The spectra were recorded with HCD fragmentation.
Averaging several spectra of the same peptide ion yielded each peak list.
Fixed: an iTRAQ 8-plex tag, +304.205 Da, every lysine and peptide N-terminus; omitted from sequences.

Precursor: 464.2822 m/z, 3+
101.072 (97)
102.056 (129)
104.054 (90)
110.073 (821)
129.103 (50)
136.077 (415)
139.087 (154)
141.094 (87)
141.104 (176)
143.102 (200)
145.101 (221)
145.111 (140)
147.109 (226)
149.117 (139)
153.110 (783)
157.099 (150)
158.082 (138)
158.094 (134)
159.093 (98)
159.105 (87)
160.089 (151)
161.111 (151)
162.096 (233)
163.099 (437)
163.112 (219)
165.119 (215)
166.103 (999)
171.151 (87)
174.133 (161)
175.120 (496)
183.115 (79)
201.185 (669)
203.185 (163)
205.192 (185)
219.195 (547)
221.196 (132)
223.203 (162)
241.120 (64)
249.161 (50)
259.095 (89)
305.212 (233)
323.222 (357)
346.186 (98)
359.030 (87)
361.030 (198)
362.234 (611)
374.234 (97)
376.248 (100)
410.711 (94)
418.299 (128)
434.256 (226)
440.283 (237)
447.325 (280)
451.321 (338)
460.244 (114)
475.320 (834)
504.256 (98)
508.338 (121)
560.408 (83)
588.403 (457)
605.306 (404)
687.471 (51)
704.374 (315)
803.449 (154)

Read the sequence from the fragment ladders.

Precursor m/z = 464.2822, charge = 3+, neutral mass = 1389.825 Da.

y-ion series, C-terminus onward, starting at 19.018 (water plus a proton):
y1 175.120: +156.102 = R
y? 504.256: +329.136 = a gap of unknown composition
y? 605.306: +101.050 = T
y? 704.374: +99.068 = V
y? 803.449: +99.075 = V
Final y -> MH+: 587.38 = a gap of unknown composition

The b-ion series, read from the N-terminus, with a start of 1.007 (one proton):
b1 362.234: +361.227 = G with the terminal +304.21
b2 475.320: +113.086 = L/I
b3 588.403: +113.083 = L/I
b4 687.471: +99.068 = V

From these steps alone: GLLVVT[329.136]R. Any L could be I.

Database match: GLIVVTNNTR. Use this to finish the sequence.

329.136: NNT, 329.134 by calculation
Whole peptide: calculated 1389.825 Da, measured 1389.825.

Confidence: 99%
Peaks accounted for: b2+ at 475.320 | b1+ at 362.234 | y1+ at 175.120 | b3+ at 588.403 | y5+ at 605.306 | y6+ at 704.374 | a2+ at 447.325 | intact tag at 305.212 | y7+ at 803.449 | y1-NH3+ at 158.094 | y4+ at 504.256 | a3+ at 560.408 | b4+ at 687.471